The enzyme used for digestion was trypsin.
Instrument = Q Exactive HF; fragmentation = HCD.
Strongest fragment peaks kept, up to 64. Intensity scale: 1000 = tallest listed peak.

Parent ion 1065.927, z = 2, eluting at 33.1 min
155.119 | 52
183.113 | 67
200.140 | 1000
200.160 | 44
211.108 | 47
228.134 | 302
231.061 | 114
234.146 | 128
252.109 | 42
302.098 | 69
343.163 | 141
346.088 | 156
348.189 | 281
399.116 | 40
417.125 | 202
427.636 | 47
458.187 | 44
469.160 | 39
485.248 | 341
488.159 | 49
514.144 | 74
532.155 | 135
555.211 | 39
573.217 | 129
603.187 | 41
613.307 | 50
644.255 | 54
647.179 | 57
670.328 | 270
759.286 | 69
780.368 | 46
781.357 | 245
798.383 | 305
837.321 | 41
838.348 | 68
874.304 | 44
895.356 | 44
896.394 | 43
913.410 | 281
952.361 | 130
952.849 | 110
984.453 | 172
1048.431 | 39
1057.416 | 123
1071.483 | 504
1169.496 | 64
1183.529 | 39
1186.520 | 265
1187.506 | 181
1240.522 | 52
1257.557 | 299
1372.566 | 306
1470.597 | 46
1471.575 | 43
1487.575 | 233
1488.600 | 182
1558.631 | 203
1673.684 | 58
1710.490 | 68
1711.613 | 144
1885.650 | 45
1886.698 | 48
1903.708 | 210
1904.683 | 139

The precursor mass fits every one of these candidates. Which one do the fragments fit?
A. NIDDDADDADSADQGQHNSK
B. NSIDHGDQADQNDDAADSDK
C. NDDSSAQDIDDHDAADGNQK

(A)

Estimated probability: 0.99
Annotated peaks: 200.140 -> a2, 211.108 -> b2-NH3, 228.134 -> b2, 231.061 -> internal DD, 234.146 -> y2, 252.109 -> internal HN, 302.098 -> internal DDA, 343.163 -> b3, 346.088 -> internal DDD, 348.189 -> y3, 417.125 -> internal DDDA, 458.187 -> b4, 485.248 -> y4, 555.211 -> b5-H2O, 573.217 -> b5, 613.307 -> y5, 644.255 -> b6, 670.328 -> y6, 759.286 -> b7, 780.368 -> y7-H2O, 781.357 -> y7-NH3, 798.383 -> y7, 837.321 -> y16^2+, 874.304 -> b8, 896.394 -> y8-NH3, 913.410 -> y8, 952.361 -> y18^2+, 984.453 -> y9, 1057.416 -> precursor-NH3^2+, 1071.483 -> y10, 1169.496 -> y11-NH3, 1186.520 -> y11, 1240.522 -> y12-NH3, 1257.557 -> y12, 1372.566 -> y13, 1470.597 -> y14-NH3, 1487.575 -> y14, 1558.631 -> y15, 1673.684 -> y16, 1886.698 -> y18-NH3, 1903.708 -> y18